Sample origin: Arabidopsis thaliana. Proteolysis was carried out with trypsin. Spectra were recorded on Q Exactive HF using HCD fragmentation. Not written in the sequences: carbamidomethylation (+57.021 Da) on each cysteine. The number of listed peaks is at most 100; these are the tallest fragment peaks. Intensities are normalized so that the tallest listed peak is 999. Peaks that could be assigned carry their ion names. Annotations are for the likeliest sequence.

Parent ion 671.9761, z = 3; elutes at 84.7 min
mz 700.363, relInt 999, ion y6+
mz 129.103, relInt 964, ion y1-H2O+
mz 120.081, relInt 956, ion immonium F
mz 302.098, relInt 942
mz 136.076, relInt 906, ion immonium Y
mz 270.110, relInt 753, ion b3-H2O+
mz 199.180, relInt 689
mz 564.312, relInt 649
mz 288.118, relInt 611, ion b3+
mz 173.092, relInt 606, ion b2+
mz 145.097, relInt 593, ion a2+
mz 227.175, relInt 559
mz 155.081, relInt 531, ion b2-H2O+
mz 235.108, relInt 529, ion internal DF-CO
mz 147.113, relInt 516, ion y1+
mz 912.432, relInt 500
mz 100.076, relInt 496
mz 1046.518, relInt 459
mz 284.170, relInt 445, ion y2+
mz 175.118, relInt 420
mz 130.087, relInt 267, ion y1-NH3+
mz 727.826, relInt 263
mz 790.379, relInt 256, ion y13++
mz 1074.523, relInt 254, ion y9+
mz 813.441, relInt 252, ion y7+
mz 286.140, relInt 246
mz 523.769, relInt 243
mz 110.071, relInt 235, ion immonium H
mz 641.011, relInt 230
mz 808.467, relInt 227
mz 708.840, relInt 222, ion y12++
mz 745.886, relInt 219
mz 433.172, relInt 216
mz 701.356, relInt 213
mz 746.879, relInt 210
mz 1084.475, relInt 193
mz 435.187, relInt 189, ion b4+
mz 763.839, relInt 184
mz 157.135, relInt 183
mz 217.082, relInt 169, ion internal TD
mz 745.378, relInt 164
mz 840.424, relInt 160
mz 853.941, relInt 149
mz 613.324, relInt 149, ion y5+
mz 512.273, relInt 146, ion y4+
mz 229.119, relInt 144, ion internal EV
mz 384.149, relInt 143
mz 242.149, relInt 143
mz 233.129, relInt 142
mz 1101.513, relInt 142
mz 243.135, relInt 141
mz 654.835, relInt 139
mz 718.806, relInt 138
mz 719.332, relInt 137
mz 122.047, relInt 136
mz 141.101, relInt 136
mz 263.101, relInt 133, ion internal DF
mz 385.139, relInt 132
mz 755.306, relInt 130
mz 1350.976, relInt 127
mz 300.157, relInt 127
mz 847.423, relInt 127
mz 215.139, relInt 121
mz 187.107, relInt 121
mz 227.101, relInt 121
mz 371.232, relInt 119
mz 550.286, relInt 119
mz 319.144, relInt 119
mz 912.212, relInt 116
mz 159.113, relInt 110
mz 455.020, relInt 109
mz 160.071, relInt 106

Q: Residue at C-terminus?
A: K, that is, lysine.

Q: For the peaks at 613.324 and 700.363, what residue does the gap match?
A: Subtraction gives 87.039, which matches the residue mass of serine (S) (87.032).

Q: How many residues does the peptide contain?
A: 17 residues.

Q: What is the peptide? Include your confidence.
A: ATDFYNEVNM[+15.9949]ISTVEHK (confidence 99%)